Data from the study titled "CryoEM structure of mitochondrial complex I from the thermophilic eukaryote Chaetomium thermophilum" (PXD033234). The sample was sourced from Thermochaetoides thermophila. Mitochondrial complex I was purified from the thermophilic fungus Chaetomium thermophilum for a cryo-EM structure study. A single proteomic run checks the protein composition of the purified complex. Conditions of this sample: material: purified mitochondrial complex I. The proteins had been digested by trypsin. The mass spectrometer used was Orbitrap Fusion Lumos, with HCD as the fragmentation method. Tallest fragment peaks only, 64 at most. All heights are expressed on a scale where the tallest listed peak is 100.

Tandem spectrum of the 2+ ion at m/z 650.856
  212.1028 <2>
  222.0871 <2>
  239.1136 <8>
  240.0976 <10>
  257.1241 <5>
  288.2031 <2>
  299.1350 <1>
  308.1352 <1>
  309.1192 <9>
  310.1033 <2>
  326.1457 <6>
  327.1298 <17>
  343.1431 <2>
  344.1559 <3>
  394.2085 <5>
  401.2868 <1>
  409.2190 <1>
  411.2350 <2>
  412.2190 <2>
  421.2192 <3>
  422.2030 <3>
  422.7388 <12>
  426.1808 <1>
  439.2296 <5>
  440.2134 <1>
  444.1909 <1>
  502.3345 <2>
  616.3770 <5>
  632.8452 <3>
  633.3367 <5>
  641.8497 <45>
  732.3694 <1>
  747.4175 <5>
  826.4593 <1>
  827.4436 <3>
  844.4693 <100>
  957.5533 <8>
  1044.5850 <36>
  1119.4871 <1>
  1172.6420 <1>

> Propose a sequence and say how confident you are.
{"QQSLPMNTIIR": "99%"}

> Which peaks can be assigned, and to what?
288.2031 [y2]; 401.2868 [y3]; 502.3345 [y4]; 616.3770 [y5]; 747.4175 [y6]; 844.4693 [y7]; 422.7388 [y7++]; 957.5533 [y8]; 1044.5850 [y9]; 1172.6420 [y10]; 257.1241 [b2]; 344.1559 [b3]; 826.4593 [y7-H2O]; 827.4436 [y7-NH3]; 239.1136 [b2-H2O]; 240.0976 [b2-NH3]; 326.1457 [b3-H2O]; 327.1298 [b3-NH3]; 439.2296 [b4-H2O]; 440.2134 [b4-NH3]; 641.8497 [parent-H2O++]; 343.1431 [int PMN]; 444.1909 [int PMNT]